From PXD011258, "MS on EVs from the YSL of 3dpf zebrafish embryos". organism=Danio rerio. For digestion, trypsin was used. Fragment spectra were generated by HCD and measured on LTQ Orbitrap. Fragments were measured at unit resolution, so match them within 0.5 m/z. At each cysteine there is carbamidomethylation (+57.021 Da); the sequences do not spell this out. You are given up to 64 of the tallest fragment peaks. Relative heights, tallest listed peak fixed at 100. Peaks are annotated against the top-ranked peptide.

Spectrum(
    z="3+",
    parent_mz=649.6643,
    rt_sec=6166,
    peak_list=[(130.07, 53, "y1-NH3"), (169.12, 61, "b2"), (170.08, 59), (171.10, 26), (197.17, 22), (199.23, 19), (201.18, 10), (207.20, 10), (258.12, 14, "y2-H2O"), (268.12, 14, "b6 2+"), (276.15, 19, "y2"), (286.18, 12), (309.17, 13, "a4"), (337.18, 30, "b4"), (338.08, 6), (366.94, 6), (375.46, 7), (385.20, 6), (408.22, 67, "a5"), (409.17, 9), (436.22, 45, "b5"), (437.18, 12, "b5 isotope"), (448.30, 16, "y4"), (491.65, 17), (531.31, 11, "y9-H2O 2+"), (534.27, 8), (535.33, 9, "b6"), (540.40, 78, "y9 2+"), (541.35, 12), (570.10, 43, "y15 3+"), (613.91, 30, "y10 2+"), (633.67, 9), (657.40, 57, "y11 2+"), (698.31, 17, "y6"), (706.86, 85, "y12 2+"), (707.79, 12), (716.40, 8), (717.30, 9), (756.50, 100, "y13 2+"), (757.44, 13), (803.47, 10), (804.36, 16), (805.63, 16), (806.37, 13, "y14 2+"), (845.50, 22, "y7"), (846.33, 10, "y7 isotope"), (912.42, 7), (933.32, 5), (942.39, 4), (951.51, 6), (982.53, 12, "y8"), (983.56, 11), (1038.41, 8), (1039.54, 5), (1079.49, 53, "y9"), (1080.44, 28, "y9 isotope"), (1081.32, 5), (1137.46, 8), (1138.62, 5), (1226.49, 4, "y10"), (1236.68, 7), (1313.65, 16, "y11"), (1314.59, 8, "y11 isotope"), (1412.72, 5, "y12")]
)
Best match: (-17.03)-QGAPVVVSFPHFHLGDEK, probability 99%
Modified residues: cyclisation to pyroglutamate on the N-terminus
Formula: C91H131N23O25
Theoretical neutral mass: 1945.9686 Da
Share of listed intensity explained: 71%
Bond coverage: 13 of 17
Precursor neutral mass: 1945.971 Da
Stretches of unproven order: Q1-G2, H13-L14, G15-D16, E17-K18